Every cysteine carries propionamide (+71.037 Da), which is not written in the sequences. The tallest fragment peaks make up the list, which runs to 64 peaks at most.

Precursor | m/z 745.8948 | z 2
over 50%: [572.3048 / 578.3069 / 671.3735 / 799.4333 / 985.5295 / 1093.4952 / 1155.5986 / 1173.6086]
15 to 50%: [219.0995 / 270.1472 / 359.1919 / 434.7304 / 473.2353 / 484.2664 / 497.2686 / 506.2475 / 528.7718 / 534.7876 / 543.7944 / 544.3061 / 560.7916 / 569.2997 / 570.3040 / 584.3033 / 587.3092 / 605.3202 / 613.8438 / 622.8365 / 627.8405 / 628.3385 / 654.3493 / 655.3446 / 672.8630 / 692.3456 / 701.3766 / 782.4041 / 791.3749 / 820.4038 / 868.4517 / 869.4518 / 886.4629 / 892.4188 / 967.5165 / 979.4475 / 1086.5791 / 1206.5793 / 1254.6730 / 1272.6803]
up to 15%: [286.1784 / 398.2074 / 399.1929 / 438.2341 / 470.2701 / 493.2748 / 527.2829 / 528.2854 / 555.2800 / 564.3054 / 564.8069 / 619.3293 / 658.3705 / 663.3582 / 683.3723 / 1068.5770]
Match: TKENVVQSVTSVAE (prob. 99%)
Modifications: none | Calculated mass: 1489.7624 Da | Share of listed intensity explained: 66% | Bonds covered: 10 of 13 | Organism: Homo sapiens
Marked peaks: 219.0995 [y2+], 506.2475 [y5+], 605.3202 [y6+], 692.3456 [y7+], 820.4038 [y8+], 359.1919 [b3+], 473.2353 [b4+], 572.3048 [b5+], 671.3735 [b6+], 799.4333 [b7+], 886.4629 [b8+], 985.5295 [b9+], 493.2748 [b9++], 1086.5791 [b10+], 543.7944 [b10++], 1173.6086 [b11+], 587.3092 [b11++], 1272.6803 [b12+], 555.2800 [b5-NH3+], 654.3493 [b6-NH3+], 782.4041 [b7-NH3+], 868.4517 [b8-H2O+], 434.7304 [b8-H2O++], 967.5165 [b9-H2O+], 484.2664 [b9-H2O++], 1068.5770 [b10-H2O+], 534.7876 [b10-H2O++], 1155.5986 [b11-H2O+], 578.3069 [b11-H2O++], 1254.6730 [b12-H2O+], 627.8405 [b12-H2O++], 663.3582 [b13-H2O++], 544.3061 [a5+], 628.3385 [b12-H2O++ M+1], 869.4518 [b8-H2O+ M+1]

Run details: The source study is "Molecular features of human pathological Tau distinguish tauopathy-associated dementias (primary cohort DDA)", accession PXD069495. The sample was sourced from Homo sapiens. Conditions of this sample: material: cerebral cortex; clinical group: Alzheimer disease; extract: sarkosyl-insoluble fraction. Proteolysis was carried out with trypsin. Instrument | timsTOF Pro.